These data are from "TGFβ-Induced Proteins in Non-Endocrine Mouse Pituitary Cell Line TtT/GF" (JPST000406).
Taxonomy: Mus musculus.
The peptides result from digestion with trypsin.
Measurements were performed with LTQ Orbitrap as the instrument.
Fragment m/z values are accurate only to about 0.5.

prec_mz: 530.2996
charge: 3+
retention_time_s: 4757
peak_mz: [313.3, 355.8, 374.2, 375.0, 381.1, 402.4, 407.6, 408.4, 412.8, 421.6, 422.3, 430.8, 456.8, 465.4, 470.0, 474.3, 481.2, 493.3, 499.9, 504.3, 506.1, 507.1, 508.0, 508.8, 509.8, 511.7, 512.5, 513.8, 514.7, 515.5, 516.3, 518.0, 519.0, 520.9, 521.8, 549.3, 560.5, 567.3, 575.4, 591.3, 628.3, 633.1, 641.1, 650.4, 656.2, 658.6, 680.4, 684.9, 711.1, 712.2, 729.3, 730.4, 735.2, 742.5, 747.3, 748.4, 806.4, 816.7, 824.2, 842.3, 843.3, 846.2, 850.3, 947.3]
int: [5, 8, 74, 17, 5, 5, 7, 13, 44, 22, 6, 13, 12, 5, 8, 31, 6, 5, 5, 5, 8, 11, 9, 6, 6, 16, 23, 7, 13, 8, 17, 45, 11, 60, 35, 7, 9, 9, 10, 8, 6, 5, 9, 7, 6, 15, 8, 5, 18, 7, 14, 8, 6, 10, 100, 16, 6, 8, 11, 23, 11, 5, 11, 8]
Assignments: 374.2 -> y6^2+ | 408.4 -> y3 | 412.8 -> b8-H2O^2+ | 421.6 -> b8^2+ or y7-H2O^2+ | 430.8 -> y7^2+ | 470.0 -> b4 or b9^2+ | 481.2 -> y8^2+ | 560.5 -> y10^2+ | 591.3 -> b11^2+ | 628.3 -> b6 | 641.1 -> b12^2+ | 650.4 -> y5 | 658.6 -> y12^2+ | 729.3 -> b7 | 747.3 -> y6 | 748.4 -> y6 M+1 | 842.3 -> b8 | 843.3 -> b8 M+1
Likeliest peptide: WSPVASTLPELVQR[+6.0201]
ID confidence: 99%
Chemical formula: C66[13C]6H115N19O21
Monoisotopic mass: 1587.8716 Da
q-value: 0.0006
Source protein: Dynactin subunit 2 (Dctn2, Q99KJ8)
Position in protein: 320-333
Species: Mus musculus
Observed mass: 1587.877 Da